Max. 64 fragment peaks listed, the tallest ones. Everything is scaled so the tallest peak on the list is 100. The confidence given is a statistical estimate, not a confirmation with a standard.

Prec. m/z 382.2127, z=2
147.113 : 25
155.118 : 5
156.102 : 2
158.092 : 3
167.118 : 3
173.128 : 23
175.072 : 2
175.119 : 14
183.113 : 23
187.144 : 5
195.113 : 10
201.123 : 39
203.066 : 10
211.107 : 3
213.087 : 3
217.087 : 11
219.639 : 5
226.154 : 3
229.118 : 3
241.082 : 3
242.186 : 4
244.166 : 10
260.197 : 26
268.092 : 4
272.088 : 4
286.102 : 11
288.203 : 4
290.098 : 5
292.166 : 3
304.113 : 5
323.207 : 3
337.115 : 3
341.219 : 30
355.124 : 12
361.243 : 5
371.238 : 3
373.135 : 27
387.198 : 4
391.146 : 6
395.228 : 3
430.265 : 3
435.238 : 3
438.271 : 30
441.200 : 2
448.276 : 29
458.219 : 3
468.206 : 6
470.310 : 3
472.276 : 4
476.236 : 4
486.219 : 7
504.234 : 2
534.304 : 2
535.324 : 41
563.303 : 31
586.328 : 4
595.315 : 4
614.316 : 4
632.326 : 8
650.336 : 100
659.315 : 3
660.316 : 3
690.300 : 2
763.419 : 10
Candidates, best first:
- LSDSTLK [85%]
- ISDSTLK [15%]
The I/L forms fit the peaks equally well.
Chemical formula: C32H58N8O13
Theoretical neutral mass: 762.4123 Da
Precursor error: -1.9 ppm
Share of listed intensity explained: 57%
Backbone bonds with an ion: 6 of 6
Observed mass: 762.411 Da
Order not shown by the fragments: none
Fragment annotation under the best match: 147.11 y1, 173.13 a2, 175.07 internal SD-28, 183.11 b2-18, 201.12 b2, 203.07 internal SD, 242.19 y2-18, 260.20 y2, 272.09 internal SDS-18, 286.10 internal DST-18, 290.10 internal SDS, 304.11 internal DST, 361.24 y3, 391.15 internal SDST, 430.27 y4-18, 448.28 y4, 476.24 a5, 486.22 b5-18, 504.23 b5, 563.30 y5, 632.33 y6-18, 650.34 y6, 763.42 p

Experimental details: In terms of species, the sample is from Homo sapiens. Conditions of this sample: material: cells; extract: streptavidin pull-down of biotinylated proteins. enzyme=trypsin. The experiment used Q Exactive HF as its mass spectrometer. Fragment m/z values are singly charged equivalents where a charge could be assigned, and as recorded otherwise.